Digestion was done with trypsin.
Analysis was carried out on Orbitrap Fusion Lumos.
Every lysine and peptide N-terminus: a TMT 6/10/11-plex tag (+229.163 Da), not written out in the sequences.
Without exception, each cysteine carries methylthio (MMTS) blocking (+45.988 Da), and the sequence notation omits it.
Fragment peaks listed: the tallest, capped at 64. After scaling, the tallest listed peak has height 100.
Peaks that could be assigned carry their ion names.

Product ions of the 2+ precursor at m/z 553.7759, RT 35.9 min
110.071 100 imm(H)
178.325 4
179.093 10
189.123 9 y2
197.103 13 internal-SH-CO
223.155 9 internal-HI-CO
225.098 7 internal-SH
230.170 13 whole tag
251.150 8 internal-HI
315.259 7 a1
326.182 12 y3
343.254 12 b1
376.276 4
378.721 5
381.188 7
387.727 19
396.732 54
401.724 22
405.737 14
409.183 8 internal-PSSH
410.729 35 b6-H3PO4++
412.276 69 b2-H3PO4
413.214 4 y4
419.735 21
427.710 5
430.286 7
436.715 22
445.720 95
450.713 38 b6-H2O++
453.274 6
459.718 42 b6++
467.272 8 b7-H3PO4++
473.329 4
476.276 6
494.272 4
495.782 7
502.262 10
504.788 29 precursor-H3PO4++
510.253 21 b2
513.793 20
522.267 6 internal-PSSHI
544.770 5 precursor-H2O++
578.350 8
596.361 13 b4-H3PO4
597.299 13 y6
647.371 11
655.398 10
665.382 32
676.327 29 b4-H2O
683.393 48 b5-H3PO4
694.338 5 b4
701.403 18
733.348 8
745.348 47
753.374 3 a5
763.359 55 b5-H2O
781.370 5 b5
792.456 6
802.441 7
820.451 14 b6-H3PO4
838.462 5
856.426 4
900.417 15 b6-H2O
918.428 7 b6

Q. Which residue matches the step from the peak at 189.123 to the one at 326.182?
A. A residue mass of 137.059, that of histidine (H), matches the observed gap of 137.059.

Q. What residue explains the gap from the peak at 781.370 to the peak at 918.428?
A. The residue mass of histidine (H) is 137.059, which matches the gap of 137.058.

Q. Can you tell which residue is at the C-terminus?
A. G (glycine).

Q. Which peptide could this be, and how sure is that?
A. LS[Phospho]PSSHIG (firm, 99%)

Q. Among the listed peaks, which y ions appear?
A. y2, y3, y4 and y6.

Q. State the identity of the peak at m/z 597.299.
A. The peak at m/z 597.299 comes from y6, that is, the last 6 residues (PSSHIG), charge 1+.

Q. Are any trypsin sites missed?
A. Missed sites: 0.

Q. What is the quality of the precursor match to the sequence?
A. The calculated m/z comes out at 553.7759, for an error of +0.1 ppm.